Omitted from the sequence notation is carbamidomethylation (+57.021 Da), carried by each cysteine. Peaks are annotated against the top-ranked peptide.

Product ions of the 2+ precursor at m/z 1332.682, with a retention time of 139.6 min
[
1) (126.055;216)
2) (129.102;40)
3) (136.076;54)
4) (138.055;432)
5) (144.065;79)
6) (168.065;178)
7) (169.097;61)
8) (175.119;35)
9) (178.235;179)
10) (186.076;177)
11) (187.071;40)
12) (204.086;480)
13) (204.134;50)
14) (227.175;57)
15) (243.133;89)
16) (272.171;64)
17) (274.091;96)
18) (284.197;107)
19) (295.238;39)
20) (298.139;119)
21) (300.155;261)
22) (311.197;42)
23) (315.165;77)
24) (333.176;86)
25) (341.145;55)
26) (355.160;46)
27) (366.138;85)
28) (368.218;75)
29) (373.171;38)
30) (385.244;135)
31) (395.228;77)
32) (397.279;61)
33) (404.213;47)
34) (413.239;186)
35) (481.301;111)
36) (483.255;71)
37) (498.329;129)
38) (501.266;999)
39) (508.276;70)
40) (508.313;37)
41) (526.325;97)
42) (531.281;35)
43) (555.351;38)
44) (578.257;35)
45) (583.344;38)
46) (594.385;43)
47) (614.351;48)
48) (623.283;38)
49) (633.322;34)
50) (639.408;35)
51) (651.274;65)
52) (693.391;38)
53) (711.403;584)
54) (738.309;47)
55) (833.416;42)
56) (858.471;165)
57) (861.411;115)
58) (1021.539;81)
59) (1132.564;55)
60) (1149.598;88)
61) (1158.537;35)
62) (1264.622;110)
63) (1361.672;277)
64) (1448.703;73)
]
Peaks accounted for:
y2 +GK 204.134
y3 +E 333.176
y4 +A 404.213
y5 +P 501.266
y6 +L 614.351
y7 +P 711.403
y8 +F 858.471
y9 +Y 1021.539
y10 +Q 1149.598
y11 +N[+0.9840] 1264.622
y12 +P 1361.672
y13 +S 1448.703
b2 +LE 243.133
b3 +G 300.155
b4 +L 413.239
b5 +L 526.325
b6 +L 639.408
y1-18 129.102
y3-18 315.165
y5-18 483.255
y7-18 693.391
y10-17 1132.564
b4-18 395.228
b5-18 508.313
a4 385.244
a5 498.329
internal PA 169.097
internal EG 187.071
internal LL 227.175
internal GLL 284.197
internal PAE 298.139
internal PN[+0.9840]Q 341.145
internal PAEG 355.160
internal GLLL 397.279
internal PLPAE 508.276
internal PN[+0.9840]QYF 651.274
immonium Y 136.076
Possible identities:
1. LEGLLLGYGSNVSPN[+0.9840]QYFPLPAEGK [98%]
Bond coverage: 17 of 24; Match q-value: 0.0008; Protein match: Target of Nesh-SH3 (ABI3BP, Q7Z7G0); Position in protein: 56-80; Neutral mass: 2663.349 Da; Order not shown by the fragments: L1-E2, G7-V12, G24-K25

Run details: In terms of species, the sample is from Homo sapiens. The sample: material: annulus fibrosus; treatment: ex vivo explant culture with heavy arginine and lysine in hypoxia (1% oxygen); time: 7 days; medium: arginine- and lysine-free alpha-MEM with 10% dialysed FBS, Arg6 and Lys4. The protease used was trypsin. Instrument: Orbitrap Fusion Lumos, HCD.